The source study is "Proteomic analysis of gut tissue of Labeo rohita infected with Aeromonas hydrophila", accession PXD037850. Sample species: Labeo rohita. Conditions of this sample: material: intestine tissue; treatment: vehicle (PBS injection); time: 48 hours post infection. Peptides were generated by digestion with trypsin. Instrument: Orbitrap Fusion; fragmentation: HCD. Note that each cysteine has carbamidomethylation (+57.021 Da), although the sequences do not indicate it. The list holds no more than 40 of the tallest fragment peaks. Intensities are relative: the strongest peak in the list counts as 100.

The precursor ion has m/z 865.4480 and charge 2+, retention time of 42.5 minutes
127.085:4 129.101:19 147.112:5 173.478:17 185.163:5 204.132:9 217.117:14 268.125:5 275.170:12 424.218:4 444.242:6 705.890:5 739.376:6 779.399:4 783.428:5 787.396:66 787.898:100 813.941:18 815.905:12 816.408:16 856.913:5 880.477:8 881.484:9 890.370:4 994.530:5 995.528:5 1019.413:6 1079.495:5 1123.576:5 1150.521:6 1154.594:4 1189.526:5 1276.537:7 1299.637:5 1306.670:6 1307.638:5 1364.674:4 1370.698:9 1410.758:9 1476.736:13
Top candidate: VGPP[Oxidation]GPSGAGGPPGPTGVAGK
Confidence in the match: 0.75
Also possible: n/a
Observed mass: 1728.881 Da
Peak annotations:
- y1, 147.112
- y2, 204.132
- y3, 275.170
- y9, 783.428
- y10, 880.477
- y12, 994.530
- y16, 1306.670
- y18, 1476.736
- y19++, 787.396
- y20++, 815.905
- b5, 424.218
- b16, 1299.637
- a2, 129.101
- precursor-NH3++, 856.913
- internal GPP[Oxidation], 268.125
- y19++ isotope, 787.898
- y20++ isotope, 816.408
- y10 isotope, 881.484
- y12 isotope, 995.528